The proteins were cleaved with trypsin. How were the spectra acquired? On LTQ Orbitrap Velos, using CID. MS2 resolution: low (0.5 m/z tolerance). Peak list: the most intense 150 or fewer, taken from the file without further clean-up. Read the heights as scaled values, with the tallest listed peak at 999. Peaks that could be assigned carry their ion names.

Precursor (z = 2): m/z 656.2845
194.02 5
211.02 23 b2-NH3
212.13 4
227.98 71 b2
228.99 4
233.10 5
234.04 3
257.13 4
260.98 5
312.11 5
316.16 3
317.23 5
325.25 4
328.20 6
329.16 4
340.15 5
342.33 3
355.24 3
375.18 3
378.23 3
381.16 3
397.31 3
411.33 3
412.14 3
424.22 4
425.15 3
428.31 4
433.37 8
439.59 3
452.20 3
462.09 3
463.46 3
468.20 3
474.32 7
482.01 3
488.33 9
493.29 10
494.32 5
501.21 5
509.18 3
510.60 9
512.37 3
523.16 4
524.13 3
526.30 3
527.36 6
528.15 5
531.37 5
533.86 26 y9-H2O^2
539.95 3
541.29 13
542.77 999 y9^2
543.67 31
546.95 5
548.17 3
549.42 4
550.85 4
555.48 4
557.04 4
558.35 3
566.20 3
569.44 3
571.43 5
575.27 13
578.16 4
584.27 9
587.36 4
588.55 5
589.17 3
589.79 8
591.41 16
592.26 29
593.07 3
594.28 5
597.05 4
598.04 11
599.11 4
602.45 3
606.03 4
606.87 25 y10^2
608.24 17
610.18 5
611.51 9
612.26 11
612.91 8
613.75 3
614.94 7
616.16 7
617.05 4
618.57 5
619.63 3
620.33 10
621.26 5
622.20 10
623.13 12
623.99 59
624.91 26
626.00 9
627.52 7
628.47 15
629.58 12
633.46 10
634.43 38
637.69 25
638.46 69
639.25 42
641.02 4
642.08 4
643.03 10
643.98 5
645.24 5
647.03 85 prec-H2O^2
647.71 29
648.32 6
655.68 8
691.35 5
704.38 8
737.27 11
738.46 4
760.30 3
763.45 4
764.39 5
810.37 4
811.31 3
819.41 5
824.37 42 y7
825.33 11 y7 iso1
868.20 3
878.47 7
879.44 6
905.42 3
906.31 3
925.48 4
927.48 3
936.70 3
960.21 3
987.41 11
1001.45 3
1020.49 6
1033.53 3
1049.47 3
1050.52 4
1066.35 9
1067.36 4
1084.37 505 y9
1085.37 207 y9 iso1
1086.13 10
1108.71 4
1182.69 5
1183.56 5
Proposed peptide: VQPYSEN[+0.9840]GM[+15.9949]NR
Confidence: 95%
Modifications: deamidation on N7 and oxidation on M9; Monoisotopic mass: 1310.5561 Da; Backbone bonds with an ion: 3 of 10; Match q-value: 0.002; Measured neutral mass: 1310.554 Da